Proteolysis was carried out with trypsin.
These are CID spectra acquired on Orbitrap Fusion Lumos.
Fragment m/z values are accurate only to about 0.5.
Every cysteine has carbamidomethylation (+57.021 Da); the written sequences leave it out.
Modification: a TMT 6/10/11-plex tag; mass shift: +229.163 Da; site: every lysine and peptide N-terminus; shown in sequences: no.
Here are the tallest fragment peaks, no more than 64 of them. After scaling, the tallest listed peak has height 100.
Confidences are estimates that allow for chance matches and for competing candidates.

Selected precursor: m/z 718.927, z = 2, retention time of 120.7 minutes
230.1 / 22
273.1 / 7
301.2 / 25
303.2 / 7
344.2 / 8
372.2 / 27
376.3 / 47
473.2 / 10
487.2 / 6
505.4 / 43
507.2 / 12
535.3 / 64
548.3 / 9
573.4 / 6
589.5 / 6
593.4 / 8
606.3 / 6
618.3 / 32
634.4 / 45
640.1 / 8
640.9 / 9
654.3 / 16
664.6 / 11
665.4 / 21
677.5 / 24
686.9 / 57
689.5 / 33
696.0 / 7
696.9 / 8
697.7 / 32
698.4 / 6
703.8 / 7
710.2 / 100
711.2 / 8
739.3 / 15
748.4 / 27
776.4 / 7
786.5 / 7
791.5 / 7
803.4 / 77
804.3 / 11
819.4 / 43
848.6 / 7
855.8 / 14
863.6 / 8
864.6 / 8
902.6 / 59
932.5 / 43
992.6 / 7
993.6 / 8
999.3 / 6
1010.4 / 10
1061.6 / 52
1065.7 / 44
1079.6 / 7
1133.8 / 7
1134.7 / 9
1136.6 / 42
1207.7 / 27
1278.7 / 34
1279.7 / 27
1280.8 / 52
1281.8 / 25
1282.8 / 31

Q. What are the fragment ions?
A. 376.3 is y(1) +K | 505.4 is y(2) +E | 618.3 is y(3) +I | 689.5 is y(4) +A | 803.4 is y(5) +N | 902.6 is y(6) +V | 1065.7 is y(7) +Y | 1136.6 is y(8) +A | 301.2 is b(1) +A | 372.2 is b(2) +A | 535.3 is b(3) +Y | 634.4 is b(4) +V | 748.4 is b(5) +N | 819.4 is b(6) +A | 932.5 is b(7) +I | 1061.6 is b(8) +E | 487.2 is y(2)-H2O | 786.5 is y(5)-NH3 | 273.1 is a(1) | 344.2 is a(2) | 507.2 is a(3) | 606.3 is a(4) | 791.5 is a(6) | 710.2 is precursor-H2O(2+) | 804.3 is y(5) M+1

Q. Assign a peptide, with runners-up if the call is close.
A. AAYVNAIEK
Estimated confidence: firm
Other contenders: none in contention

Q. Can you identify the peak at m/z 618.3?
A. The ion at m/z 618.3 is y(3), corresponding to the last 3 residues (IEK), charge 1+.

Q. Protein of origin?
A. Glutamate dehydrogenase 1, mitochondrial (Glud1, P10860), residues 537 to 545 (shared; other genes: 1).

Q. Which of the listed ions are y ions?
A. y1, y2, y3, y4, y5, y6, y7 and y8.